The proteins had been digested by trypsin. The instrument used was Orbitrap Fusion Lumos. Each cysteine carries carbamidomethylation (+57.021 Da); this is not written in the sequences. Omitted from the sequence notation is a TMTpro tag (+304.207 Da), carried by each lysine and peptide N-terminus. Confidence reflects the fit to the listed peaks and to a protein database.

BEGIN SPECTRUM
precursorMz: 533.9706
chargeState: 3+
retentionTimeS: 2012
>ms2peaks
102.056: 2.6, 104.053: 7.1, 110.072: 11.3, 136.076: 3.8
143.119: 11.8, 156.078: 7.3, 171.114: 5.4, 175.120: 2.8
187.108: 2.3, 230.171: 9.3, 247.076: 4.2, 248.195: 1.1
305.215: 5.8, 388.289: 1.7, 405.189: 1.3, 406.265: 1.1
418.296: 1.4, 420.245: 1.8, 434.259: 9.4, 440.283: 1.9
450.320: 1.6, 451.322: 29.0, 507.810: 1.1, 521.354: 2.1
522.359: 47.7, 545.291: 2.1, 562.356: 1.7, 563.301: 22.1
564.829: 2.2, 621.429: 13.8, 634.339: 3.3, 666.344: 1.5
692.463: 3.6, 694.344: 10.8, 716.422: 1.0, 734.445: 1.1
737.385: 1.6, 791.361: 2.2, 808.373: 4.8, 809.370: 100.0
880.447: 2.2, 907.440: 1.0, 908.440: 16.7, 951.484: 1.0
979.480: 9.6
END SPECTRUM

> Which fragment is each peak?
451.322 is y1 | 522.359 is y2 | 621.429 is y3 | 692.463 is y4 | 434.259 is b1 | 563.301 is b2 | 694.344 is b3 | 809.370 is b4 | 908.440 is b5 | 979.480 is b6 | 545.291 is b2-18 | 791.361 is b4-18 | 406.265 is a1 | 666.344 is a3 | 880.447 is a5 | 951.484 is a6 | 143.119 is internal VA-28 | 171.114 is internal VA | 247.076 is internal MD | 102.056 is immonium E | 104.053 is immonium M | 305.215 is tag ion

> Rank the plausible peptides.
EEMDVAVAK [99%]

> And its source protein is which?
Bifunctional coenzyme A synthase (Coasy, Q9DBL7), residues 453 to 461.